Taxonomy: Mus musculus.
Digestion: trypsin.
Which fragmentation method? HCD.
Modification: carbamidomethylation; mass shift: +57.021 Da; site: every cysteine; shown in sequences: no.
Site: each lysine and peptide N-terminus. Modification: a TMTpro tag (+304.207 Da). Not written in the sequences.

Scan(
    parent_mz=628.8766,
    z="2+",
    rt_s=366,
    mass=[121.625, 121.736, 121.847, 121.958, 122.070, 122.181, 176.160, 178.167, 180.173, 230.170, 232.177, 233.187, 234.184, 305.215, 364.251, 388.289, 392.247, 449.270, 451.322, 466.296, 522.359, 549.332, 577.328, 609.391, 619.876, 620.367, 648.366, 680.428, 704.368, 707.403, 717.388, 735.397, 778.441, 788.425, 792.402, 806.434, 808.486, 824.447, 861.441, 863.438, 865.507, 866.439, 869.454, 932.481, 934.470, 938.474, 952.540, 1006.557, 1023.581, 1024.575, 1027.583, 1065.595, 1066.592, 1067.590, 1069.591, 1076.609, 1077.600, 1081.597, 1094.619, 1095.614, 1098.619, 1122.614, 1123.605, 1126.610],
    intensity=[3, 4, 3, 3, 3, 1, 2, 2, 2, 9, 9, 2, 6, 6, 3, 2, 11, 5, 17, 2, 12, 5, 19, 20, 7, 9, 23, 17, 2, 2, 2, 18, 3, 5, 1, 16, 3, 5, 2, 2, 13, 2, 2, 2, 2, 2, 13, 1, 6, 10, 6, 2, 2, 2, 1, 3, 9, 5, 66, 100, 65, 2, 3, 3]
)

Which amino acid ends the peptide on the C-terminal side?
Lysine [K].

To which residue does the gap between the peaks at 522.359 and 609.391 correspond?
The gap comes to 87.032. The residue that fits is serine (S), residue mass 87.032.

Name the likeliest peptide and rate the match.
SGQASAK
Assignment confidence: secure, 99%

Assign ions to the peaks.
- tag ion, 305.22
- a1, 364.25
- b1, 392.25
- b2, 449.27
- y1, 451.32
- y2, 522.36
- a3, 549.33
- b3, 577.33
- y3, 609.39
- precursor-H2O++, 619.88
- precursor-NH3++, 620.37
- b4, 648.37
- y4, 680.43
- a5, 707.40
- b5-H2O, 717.39
- b5, 735.40
- a6, 778.44
- b6-H2O, 788.43
- b6, 806.43
- y5, 808.49
- y6, 865.51

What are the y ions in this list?
y1, y2, y3, y4, y5 and y6.

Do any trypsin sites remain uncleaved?
There are none.

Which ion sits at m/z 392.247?
That peak, m/z 392.247, is b1: the first residue (S), charge 1+.